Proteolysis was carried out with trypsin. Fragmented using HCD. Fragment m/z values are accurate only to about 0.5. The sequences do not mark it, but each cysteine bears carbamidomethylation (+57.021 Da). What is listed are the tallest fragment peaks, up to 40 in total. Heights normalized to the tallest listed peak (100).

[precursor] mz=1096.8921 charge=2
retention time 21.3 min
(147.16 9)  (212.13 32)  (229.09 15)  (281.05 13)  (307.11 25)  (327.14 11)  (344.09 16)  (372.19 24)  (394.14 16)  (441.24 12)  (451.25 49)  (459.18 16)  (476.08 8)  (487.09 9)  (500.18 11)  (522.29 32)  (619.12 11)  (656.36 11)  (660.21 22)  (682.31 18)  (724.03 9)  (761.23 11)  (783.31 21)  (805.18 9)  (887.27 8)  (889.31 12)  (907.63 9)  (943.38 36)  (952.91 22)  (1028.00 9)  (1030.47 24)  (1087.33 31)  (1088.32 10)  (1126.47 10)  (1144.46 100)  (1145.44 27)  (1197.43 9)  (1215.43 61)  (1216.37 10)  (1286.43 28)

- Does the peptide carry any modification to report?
  Yes, record acetylation on the N-terminus.

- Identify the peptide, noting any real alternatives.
  (ac)-MDPNCSCAAGGSCTCAGSCK
Estimated confidence: 0.99
Could also be: -

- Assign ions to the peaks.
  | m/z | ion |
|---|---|
| 147.16 | y1+ |
| 307.11 | y2+ |
| 394.14 | y3+ |
| 451.25 | y4+ |
| 500.18 | b4+ |
| 522.29 | y5+ |
| 660.21 | b5+ |
| 682.31 | y6+ |
| 724.03 | y14++ |
| 783.31 | y7+ |
| 889.31 | b7-H2O+ |
| 943.38 | y8+ |
| 952.91 | y18++ |
| 1030.47 | y9+ |
| 1087.33 | y10+ |
| 1126.47 | y11-H2O+ |
| 1144.46 | y11+ |
| 1145.44 | y11+ isotope |
| 1197.43 | y12-H2O+ |
| 1215.43 | y12+ |
| 1216.37 | y12+ isotope |
| 1286.43 | y13+ |

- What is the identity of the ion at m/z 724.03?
  The ion y14++ accounts for m/z 724.03: the last 14 residues (CAAGGSCTCAGSCK), charge 2+.

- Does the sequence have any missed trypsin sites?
  No.

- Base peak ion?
  Assignment for m/z 1144.46: y11+, i.e. the last 11 residues (GGSCTCAGSCK), charge 1+.